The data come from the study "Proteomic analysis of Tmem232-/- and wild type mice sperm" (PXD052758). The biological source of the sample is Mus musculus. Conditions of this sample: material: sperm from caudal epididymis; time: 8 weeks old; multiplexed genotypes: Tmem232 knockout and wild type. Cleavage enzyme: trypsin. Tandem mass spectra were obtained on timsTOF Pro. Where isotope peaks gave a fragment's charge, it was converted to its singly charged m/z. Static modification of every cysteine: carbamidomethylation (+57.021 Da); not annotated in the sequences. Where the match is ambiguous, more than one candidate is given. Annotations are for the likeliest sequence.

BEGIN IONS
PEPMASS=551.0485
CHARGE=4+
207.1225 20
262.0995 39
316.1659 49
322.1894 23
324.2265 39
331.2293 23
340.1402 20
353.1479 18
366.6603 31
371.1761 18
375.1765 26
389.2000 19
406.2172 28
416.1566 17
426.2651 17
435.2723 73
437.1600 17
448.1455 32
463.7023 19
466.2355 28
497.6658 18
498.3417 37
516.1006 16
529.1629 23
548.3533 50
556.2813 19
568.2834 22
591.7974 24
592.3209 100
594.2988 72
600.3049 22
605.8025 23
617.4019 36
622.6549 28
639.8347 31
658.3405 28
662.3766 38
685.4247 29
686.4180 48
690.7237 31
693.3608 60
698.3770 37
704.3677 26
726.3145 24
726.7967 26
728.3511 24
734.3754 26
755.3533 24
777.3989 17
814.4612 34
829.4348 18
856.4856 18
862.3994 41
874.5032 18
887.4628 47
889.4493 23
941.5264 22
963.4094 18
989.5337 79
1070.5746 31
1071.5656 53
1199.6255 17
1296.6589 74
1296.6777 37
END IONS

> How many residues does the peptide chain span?
Residues: 18.

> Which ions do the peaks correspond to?
322.1894 is y2; 435.2723 is y3; 548.3533 is y4; 591.7974 is y9-NH3^2+; 600.3049 is y9^2+; 639.8347 is y10-H2O^2+; 685.4247 is y5; 698.3770 is y11^2+; 887.4628 is y14^2+; 941.5264 is y7; 1070.5746 is y8; 1199.6255 is y9; 1296.6777 is y10

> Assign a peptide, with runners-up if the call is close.
LVSQHLQVPEEQQHLLFR (confidence 99%)